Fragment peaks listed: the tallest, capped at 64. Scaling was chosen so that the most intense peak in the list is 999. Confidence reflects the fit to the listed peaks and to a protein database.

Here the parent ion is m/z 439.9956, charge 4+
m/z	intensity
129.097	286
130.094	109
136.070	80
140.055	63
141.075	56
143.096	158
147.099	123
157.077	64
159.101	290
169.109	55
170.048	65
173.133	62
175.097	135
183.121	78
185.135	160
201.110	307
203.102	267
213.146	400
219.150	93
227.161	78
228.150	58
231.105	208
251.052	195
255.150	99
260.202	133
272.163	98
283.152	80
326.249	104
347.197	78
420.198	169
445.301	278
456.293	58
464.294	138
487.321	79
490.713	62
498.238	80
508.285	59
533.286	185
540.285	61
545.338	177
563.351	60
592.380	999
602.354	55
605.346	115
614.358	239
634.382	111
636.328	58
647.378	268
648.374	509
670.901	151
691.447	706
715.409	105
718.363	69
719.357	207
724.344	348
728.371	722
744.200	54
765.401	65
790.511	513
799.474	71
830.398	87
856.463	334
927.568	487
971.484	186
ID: TEWLDGKHVVFGK(+14.02)VK (confidence 35%)
Annotation:
* 592.380 = y5+
* 691.447 = y6+
* 790.511 = y7+
* 927.568 = y8+
* 464.294 = y8++
* 614.358 = y11++
* 670.901 = y12++
* 830.398 = b7+
* 605.346 = y11-H2O++
* 203.102 = a2+

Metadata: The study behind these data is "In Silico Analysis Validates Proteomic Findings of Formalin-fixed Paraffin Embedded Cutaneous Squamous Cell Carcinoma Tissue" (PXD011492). The analysed material came from Homo sapiens. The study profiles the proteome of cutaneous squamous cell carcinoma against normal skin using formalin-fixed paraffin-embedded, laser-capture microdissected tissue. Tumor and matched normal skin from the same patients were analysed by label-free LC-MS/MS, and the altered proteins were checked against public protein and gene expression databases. Conditions of this sample: material: skin tissue, formalin-fixed paraffin-embedded, laser-capture microdissected; clinical group: cutaneous squamous cell carcinoma tumor. The sample was digested using trypsin. Instrument for these spectra: LTQ Orbitrap.